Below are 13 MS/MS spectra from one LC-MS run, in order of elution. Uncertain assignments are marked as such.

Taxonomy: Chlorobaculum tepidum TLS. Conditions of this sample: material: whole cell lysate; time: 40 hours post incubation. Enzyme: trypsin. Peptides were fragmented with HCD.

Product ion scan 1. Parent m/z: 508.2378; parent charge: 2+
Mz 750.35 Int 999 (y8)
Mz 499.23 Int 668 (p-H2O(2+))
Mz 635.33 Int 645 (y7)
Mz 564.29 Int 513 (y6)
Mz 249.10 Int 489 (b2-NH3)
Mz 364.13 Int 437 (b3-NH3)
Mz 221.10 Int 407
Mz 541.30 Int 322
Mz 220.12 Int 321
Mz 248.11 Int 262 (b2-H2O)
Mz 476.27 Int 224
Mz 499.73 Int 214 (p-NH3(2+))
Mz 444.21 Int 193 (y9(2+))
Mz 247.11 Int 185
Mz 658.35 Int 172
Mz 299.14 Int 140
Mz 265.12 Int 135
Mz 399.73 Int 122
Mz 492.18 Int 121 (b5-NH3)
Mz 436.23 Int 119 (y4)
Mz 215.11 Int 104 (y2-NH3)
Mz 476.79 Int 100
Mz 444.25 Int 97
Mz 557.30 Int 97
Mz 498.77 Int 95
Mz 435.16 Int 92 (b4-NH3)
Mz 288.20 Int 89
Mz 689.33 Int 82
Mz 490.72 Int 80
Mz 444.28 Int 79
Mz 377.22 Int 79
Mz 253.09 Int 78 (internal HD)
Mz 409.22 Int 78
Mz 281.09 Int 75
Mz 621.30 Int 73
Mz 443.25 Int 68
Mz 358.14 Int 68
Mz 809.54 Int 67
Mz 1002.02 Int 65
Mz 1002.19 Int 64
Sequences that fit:
#1 QHDAGAGFGR 0.99
Bonds covered: 5 of 9
Measured neutral mass: 1014.461 Da

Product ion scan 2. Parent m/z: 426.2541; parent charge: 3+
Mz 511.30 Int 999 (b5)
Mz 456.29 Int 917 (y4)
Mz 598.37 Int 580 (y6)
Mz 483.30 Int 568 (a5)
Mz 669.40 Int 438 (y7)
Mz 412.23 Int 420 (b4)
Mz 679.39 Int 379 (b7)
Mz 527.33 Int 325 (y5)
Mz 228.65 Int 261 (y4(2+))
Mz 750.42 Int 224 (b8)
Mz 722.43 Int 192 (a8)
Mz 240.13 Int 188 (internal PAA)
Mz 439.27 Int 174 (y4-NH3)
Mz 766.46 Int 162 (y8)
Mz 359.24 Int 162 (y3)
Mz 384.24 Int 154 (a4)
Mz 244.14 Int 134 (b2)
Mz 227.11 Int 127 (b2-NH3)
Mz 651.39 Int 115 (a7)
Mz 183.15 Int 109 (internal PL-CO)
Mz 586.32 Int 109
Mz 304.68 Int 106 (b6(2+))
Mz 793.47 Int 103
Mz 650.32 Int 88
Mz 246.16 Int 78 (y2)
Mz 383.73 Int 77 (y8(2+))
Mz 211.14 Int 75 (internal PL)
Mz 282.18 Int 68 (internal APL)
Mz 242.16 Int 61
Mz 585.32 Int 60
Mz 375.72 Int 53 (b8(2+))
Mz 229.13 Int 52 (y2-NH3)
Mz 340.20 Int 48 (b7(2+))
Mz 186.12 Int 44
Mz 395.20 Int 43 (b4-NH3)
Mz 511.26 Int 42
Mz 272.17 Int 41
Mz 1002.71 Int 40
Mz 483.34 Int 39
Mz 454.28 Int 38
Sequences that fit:
#1 SRPAVPAAAPLAR 0.99
Bonds covered: 9 of 12
Measured neutral mass: 1275.740 Da

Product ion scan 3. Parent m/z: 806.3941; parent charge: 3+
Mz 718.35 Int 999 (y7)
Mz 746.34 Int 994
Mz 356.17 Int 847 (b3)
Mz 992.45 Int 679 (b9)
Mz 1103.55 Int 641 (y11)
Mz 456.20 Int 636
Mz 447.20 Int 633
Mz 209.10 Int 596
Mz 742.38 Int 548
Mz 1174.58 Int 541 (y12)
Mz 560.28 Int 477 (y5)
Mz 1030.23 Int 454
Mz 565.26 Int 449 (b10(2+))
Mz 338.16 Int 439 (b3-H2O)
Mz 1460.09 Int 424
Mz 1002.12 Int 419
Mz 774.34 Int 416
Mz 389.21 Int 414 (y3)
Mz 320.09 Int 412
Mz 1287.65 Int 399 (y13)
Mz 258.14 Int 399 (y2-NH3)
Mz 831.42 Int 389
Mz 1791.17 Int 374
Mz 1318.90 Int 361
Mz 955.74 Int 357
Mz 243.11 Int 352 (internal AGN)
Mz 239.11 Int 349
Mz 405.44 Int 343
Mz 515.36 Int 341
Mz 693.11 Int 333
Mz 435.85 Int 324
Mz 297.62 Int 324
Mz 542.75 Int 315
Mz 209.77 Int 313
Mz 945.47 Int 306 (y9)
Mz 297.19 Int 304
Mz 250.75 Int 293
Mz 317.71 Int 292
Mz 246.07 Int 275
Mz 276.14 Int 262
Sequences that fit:
#1 FAHTATYEAHIASANISAGNNQK with an M+1 precursor 0.90
Bonds covered: 9 of 22
Measured neutral mass: 2416.160 Da (M+1 peak)

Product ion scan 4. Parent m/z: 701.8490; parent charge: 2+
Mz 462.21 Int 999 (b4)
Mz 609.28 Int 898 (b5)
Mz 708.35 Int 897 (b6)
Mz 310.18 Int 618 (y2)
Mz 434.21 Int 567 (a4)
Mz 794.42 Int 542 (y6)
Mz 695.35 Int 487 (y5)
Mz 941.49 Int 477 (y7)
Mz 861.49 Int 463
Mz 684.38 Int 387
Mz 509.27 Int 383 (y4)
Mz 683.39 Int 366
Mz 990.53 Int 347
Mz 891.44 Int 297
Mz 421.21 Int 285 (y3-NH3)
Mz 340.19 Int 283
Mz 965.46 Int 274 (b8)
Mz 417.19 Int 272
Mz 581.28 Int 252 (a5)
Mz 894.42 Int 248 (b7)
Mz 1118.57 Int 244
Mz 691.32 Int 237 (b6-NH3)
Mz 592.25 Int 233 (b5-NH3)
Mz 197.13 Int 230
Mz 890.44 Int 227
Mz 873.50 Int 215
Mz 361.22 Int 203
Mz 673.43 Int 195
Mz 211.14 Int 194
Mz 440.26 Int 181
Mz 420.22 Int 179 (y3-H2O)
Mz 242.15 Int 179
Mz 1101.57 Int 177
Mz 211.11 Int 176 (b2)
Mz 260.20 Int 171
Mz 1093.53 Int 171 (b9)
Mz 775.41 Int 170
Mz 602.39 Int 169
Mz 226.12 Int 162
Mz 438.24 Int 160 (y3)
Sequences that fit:
#1 LN[-17.0265]NHFVWAQYK 0.55
#2 LNN[-17.0265]HFVWAQYK 0.20
#3 another sequence or form 0.25
Too few site-determining ions to place the modification firmly.
Measured neutral mass: 1401.683 Da

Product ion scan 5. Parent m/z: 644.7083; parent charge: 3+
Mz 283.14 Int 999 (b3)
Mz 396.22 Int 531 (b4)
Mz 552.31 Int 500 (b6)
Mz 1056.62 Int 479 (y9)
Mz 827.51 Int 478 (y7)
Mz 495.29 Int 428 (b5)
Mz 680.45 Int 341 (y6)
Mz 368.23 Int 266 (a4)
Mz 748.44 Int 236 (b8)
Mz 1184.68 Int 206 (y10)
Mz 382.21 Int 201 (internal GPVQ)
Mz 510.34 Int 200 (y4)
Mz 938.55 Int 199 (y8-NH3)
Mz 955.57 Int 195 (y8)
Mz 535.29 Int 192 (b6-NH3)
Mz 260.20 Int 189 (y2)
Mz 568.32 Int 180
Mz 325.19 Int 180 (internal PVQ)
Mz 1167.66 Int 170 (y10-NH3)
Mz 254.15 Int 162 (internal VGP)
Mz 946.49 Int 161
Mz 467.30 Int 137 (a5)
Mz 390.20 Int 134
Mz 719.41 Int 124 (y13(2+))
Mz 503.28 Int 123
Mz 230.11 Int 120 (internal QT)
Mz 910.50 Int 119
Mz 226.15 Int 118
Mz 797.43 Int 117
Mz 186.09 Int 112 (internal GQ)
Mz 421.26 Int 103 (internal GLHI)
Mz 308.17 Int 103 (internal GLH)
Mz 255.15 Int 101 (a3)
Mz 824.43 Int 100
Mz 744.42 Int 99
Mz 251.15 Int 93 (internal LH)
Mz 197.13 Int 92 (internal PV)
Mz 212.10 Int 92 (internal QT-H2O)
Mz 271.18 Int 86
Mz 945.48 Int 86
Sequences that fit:
#1 PGQIVGPVQTQFGLHIIK 0.99
Bonds covered: 11 of 17
Measured neutral mass: 1931.103 Da

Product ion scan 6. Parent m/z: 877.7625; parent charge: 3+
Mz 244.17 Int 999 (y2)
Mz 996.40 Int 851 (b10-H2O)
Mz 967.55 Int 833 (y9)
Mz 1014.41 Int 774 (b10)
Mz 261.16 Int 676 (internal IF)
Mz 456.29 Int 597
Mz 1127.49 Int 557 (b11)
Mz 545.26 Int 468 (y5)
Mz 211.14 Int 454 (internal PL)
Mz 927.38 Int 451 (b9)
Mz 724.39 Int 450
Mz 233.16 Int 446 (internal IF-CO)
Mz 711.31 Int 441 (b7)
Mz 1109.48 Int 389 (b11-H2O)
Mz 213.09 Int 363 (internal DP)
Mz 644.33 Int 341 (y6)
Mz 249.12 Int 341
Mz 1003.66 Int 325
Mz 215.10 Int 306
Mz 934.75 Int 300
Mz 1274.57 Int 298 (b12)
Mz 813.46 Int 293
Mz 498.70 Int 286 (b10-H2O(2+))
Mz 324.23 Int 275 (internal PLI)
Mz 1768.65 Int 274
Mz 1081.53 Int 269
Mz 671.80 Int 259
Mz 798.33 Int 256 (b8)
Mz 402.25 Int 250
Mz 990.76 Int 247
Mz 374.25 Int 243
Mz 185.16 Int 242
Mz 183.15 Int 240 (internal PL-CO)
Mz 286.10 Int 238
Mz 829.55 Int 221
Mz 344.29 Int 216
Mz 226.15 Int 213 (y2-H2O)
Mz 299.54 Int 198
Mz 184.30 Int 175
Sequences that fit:
#1 HGVSNSESESIFFNQPLIVADDPK with an M+1 precursor 0.90
Bonds covered: 10 of 23
Measured neutral mass: 2630.266 Da (M+1 peak)

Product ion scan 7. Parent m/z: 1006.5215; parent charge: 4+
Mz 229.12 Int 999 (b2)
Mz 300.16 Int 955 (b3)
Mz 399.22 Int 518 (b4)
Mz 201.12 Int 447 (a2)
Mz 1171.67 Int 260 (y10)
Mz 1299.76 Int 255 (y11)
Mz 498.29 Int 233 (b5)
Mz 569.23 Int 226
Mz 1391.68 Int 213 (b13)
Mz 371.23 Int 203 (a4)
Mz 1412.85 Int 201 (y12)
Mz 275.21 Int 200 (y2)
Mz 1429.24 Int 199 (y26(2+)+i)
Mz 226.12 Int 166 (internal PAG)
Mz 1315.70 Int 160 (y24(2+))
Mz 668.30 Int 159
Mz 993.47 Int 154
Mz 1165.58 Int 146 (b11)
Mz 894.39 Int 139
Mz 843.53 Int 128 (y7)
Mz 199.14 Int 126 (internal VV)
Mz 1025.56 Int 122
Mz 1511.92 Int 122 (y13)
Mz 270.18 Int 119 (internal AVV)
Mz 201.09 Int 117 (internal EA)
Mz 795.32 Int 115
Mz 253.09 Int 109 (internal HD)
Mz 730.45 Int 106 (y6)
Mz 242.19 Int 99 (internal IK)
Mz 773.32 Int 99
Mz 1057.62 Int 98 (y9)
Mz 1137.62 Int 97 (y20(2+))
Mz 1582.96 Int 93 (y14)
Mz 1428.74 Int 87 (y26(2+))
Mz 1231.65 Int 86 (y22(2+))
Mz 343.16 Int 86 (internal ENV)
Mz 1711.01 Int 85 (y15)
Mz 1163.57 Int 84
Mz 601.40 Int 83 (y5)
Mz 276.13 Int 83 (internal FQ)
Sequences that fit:
#1 VEAVVVSTQHDPEPAGMSEAEFQAVIKNDVIENVIKK with an M+2 precursor 0.99
Bonds covered: 19 of 36
Measured neutral mass: 4022.057 Da (M+2 peak)

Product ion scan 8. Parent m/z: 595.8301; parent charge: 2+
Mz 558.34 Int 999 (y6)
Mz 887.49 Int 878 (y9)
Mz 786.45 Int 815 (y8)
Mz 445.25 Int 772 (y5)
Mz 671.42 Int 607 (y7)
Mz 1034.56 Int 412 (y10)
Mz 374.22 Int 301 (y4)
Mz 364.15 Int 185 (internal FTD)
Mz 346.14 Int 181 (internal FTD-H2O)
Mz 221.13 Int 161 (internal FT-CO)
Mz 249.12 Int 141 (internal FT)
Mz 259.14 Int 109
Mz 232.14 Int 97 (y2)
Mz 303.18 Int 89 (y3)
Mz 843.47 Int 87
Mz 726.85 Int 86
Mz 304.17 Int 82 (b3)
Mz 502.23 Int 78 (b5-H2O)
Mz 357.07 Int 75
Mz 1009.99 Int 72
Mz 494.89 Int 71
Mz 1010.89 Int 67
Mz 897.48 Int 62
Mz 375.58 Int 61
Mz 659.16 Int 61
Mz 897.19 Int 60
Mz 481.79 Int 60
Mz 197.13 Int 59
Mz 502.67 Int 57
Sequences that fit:
#1 GVFTDILAAAGR 0.99
Bonds covered: 9 of 11
Measured neutral mass: 1189.646 Da

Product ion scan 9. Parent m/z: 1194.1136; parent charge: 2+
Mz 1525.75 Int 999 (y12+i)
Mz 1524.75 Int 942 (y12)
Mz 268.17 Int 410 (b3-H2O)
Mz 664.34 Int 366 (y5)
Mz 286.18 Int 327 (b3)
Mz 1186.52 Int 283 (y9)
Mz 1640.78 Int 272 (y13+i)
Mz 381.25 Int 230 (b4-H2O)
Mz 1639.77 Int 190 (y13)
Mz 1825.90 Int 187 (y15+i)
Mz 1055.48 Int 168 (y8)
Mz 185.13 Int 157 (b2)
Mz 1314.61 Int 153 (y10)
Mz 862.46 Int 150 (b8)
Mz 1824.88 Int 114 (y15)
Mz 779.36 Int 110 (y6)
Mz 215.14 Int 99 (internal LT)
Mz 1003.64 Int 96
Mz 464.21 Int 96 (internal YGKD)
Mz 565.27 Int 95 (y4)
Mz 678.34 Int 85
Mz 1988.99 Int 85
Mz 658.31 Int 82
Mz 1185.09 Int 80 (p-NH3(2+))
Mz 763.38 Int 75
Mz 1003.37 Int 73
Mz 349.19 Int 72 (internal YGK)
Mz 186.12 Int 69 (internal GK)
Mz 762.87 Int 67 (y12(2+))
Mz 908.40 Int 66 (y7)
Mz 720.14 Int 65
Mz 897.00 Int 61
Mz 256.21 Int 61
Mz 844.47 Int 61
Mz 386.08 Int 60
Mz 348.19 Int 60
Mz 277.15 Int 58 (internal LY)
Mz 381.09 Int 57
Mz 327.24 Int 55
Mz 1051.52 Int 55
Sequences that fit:
#1 ALTLYGKDPLKMFEDVFNER with an M+1 precursor 0.99
Bonds covered: 12 of 19
Measured neutral mass: 2386.213 Da (M+1 peak)

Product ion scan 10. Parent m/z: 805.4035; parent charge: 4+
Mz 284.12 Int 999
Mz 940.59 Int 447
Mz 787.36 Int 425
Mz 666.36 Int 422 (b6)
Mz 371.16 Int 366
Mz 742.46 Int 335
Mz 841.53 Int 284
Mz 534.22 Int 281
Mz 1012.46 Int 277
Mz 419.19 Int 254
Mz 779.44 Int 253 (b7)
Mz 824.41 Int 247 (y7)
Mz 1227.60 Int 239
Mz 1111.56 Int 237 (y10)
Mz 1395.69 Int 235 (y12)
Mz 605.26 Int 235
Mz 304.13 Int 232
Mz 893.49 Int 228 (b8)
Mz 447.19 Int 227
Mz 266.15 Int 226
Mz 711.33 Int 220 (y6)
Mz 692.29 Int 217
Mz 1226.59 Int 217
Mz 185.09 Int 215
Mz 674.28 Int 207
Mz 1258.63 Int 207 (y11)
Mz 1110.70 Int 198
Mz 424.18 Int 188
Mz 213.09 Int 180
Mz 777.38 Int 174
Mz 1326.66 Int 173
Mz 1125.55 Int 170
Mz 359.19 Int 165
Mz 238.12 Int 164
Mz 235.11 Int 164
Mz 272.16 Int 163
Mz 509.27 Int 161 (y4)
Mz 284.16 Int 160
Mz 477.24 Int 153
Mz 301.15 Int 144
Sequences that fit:
#1 KGYGFILNPDGGEDIFVHFSSIISDQSFK with an M+1 precursor 0.90
Bonds covered: 9 of 28
Measured neutral mass: 3217.585 Da (M+1 peak)

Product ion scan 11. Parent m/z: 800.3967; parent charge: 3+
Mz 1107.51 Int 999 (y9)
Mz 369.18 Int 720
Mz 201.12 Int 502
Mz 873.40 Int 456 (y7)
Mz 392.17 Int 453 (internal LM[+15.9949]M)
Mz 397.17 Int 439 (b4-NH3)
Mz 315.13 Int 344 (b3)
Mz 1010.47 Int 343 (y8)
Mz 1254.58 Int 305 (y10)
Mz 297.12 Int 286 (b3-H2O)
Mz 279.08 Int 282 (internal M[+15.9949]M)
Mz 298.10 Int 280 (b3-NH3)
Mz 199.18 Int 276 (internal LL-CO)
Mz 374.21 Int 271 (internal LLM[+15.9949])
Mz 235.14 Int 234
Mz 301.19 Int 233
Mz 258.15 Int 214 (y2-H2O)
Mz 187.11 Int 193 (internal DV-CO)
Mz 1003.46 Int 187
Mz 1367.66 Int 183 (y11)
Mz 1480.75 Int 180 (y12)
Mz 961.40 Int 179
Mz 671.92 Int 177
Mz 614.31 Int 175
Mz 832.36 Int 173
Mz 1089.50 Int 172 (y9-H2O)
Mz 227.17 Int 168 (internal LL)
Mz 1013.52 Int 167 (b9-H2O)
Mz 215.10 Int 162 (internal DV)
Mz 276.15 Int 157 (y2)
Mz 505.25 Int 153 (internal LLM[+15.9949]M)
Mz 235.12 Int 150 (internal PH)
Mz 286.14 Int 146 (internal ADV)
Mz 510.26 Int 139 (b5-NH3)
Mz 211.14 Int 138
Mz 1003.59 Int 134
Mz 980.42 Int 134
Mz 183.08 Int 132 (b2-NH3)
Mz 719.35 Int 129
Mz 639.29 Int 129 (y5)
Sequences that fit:
#1 QADVLLM[+15.9949]MLLFPHSFSFEEK with an M+1 precursor 0.55
#2 QADVLLMM[+15.9949]LLFPHSFSFEEK with an M+1 precursor 0.30
Too few site-determining ions to place the modification firmly.
Measured neutral mass: 2398.168 Da (M+1 peak)

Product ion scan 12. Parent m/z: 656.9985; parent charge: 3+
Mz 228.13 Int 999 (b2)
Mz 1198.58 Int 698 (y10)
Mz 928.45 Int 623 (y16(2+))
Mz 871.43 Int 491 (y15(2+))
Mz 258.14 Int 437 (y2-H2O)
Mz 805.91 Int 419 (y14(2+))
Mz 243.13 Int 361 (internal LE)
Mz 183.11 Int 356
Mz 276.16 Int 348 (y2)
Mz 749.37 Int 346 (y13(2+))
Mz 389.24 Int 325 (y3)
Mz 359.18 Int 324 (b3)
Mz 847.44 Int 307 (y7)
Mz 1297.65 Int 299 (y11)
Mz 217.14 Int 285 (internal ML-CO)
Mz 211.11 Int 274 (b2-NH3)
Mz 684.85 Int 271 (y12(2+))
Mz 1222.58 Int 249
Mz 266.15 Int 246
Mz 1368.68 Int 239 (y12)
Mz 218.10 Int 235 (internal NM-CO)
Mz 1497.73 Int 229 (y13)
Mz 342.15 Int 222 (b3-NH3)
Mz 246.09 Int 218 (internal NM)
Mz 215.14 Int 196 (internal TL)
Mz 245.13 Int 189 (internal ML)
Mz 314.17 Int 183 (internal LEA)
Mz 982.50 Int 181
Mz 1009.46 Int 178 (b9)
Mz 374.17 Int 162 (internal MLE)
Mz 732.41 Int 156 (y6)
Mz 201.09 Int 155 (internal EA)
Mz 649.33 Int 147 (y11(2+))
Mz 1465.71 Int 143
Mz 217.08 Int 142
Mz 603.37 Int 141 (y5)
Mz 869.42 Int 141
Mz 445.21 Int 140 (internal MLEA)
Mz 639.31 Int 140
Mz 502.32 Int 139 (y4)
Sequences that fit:
#1 INMLEAVSELDETLLEK with a sodium ion in place of a proton (+21.982 Da); the site is not settled 0.90
Measured neutral mass: 1967.974 Da

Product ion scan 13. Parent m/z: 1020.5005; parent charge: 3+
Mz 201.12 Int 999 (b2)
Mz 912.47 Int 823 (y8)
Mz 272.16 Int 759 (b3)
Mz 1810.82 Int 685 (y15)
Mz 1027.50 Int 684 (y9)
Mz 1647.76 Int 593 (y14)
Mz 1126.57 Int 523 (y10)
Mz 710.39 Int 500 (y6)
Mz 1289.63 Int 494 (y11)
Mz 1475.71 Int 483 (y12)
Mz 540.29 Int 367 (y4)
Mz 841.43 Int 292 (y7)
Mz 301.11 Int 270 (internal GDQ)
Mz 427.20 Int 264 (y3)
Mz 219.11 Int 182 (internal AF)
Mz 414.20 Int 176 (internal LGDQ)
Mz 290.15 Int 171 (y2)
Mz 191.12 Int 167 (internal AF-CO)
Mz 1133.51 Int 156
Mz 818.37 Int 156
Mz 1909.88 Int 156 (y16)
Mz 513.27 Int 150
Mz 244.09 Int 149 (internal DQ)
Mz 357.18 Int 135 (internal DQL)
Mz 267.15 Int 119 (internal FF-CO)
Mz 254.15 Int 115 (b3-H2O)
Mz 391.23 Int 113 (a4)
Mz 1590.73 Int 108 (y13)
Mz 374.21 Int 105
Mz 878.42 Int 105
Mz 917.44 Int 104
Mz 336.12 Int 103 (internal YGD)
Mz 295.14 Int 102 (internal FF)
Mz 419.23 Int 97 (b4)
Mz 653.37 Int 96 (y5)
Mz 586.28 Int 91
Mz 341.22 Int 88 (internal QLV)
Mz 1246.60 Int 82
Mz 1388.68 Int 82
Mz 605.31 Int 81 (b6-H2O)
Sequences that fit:
#1 TVAFFGLGDQLVYGDWYVDAMGILHDR with an M+1 precursor 0.99
Bonds covered: 18 of 26
Measured neutral mass: 3058.480 Da (M+1 peak)